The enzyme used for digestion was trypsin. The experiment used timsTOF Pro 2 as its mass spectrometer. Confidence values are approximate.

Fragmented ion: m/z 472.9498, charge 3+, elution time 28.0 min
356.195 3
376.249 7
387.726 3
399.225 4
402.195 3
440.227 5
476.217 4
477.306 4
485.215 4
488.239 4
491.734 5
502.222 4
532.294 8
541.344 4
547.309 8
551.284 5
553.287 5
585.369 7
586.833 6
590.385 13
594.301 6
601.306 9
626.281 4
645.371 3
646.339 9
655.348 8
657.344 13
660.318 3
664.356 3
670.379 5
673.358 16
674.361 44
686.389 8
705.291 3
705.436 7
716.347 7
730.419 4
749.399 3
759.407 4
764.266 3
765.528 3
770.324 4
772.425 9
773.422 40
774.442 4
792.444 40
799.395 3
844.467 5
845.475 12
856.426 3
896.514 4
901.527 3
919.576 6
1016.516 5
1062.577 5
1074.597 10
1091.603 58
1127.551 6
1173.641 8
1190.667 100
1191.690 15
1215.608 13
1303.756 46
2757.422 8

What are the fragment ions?
- y4, 477.306
- y11-H2O^2, 586.833
- y5, 590.385
- y7, 792.444
- y10, 1091.603
- y11-NH3, 1173.641
- y11, 1190.667
- y12, 1303.756

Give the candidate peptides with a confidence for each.
LLVGNKSDLTTKK - 99%

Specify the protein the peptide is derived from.
Ras-related protein Rab-1B (RAB1B, Q9H0U4), residues 117 to 129; number of other genes with the same peptide: 1.

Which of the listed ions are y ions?
y4, y5, y7, y10, y11 and y12.